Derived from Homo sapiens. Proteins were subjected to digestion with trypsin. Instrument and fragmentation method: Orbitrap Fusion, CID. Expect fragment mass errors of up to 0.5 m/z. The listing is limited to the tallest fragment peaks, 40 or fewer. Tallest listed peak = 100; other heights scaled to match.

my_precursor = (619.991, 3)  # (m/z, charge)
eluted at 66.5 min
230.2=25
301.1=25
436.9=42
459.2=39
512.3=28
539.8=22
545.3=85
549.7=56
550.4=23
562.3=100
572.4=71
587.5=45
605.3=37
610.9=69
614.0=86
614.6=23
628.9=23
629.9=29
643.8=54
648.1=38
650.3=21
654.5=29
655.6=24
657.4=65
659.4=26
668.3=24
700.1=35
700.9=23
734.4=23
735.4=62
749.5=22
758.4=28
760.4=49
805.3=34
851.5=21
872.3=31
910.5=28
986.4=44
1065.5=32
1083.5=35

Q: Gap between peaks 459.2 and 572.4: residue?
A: Between the peaks lies a gap of 113.2, matching leucine or isoleucine (L/I), for which the residue mass is 113.1.

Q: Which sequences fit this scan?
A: [+229.1629]-LSDNTPEHYLVQGR, firm, 99%

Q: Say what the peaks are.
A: {"459.2": "y4", "230.2": "y4++", "572.4": "y5 +L", "735.4": "y6 +Y", "872.3": "y7 +H", "436.9": "y7++", "549.7": "y9++ +PE", "657.4": "y11++ +NT", "758.4": "y13++ +SD", "545.3": "b3 +[+229.1629]-LSD", "659.4": "b4 +N", "760.4": "b5 +T", "986.4": "b7 +PE", "562.3": "b8++ +H", "643.8": "b9++ +Y", "700.1": "b10++ +L", "749.5": "y13-H2O++ or b11++", "614.0": "prec-H2O+++"}

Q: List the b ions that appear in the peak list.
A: b3, b4, b5, b7, b8, b9 and b10.

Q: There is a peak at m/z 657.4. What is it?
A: That's y11++ at m/z 657.4, in other words the last 11 residues (NTPEHYLVQGR), charge 2+.

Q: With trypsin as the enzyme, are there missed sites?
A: There are none.